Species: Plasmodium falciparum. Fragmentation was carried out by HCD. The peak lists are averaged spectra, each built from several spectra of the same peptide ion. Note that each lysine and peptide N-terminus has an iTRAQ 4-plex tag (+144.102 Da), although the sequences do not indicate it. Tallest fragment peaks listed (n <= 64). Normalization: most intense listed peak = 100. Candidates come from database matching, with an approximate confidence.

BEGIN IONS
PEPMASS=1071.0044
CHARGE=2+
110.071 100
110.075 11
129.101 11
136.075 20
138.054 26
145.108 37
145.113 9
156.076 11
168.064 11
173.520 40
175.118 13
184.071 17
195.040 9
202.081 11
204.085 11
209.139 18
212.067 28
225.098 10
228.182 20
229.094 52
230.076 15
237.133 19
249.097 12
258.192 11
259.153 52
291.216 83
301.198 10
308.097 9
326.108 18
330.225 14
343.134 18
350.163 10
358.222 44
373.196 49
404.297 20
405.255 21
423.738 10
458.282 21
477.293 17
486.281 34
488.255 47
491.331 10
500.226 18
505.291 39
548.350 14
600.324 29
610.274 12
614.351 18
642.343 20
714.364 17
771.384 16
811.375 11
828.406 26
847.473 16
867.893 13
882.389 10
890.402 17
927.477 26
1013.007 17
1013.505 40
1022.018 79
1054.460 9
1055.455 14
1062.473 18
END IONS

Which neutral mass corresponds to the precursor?
2139.994 Da, which is the difference m/z − 1.00728 multiplied by 2.

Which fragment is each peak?
y1+: 291.216
y2+: 404.297
y3+: 491.331
y4+: 548.350
y7+: 847.473
b1+: 259.153
b2+: 358.222
b3+: 505.291
b4+: 642.343
b5+: 771.384
b3-NH3+: 488.255
a2+: 330.225
a3+: 477.293
a4+: 614.351
parent-H3PO4++: 1022.018
parent-NH3++: 1062.473
imm. H: 110.071
tag ion: 145.108

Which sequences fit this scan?
NVFHENGS[+79.9663]ANGNQGSLK (confidence 99%)

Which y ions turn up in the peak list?
y1, y2, y3, y4 and y7.